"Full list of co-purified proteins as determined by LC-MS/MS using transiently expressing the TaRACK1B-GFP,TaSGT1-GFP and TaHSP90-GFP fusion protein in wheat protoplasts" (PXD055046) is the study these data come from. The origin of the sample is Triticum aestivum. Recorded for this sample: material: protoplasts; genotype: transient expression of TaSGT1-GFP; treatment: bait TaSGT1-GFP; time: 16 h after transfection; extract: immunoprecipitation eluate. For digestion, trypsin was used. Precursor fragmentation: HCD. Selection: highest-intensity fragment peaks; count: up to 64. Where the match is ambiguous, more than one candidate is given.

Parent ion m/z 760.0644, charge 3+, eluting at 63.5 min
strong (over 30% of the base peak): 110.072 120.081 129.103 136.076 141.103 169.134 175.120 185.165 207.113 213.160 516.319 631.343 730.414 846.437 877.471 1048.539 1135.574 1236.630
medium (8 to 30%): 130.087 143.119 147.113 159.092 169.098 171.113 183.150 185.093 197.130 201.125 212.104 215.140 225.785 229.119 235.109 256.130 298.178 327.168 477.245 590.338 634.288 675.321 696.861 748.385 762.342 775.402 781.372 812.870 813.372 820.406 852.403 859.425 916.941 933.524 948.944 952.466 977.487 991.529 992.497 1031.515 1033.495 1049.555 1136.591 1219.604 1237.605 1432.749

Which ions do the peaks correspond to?
y1 = 175.120, y4 = 516.319, y5 = 631.343, y6 = 730.414, y7 = 877.471, y8 = 991.529, y9 = 1048.539, y10 = 1135.574, y11 = 1236.630, y13 = 1432.749, b2 = 213.160, b7 = 775.402, b8 = 846.437, y9-NH3 = 1031.515, y11-NH3 = 1219.604, a2 = 185.165, internal AP-CO = 141.103, internal AP = 169.098, internal PV-CO = 169.134, internal PV = 197.130, internal VT = 201.125, internal LD = 229.119, internal PVT = 298.178, immonium F = 120.081, immonium Y = 136.076

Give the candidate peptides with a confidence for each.
IVLDGYNAPVTSGNFVDLVER
Certainty: 99%
Other contenders: none in contention

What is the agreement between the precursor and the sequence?
theoretical_mz=760.0620; error=+3.2 ppm.